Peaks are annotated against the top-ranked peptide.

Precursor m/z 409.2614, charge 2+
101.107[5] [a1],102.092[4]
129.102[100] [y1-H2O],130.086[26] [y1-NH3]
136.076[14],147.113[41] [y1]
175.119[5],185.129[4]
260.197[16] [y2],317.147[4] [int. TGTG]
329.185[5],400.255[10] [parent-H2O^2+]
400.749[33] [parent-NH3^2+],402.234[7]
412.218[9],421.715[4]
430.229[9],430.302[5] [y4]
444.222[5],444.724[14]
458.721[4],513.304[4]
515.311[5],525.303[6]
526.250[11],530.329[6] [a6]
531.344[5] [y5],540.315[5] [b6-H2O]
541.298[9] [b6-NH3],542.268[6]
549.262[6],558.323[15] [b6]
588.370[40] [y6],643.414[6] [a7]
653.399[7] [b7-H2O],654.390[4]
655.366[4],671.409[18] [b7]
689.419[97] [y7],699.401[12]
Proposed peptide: KTGTGLLK
Match confidence: secure, 99%
PTMs: none; Monoisotopic mass: 816.5069 Da; Precursor mass error: +1.6 ppm; Bonds covered: 6 of 7; Protein's organism: Akkermansia muciniphila; Measured neutral mass: 816.508 Da; Residues the ladder does not order: G5-L6

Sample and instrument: Source species: Akkermansia muciniphila ATCC BAA-835. Protein digestion was performed with trypsin. These are HCD spectra acquired on Orbitrap Exploris 480.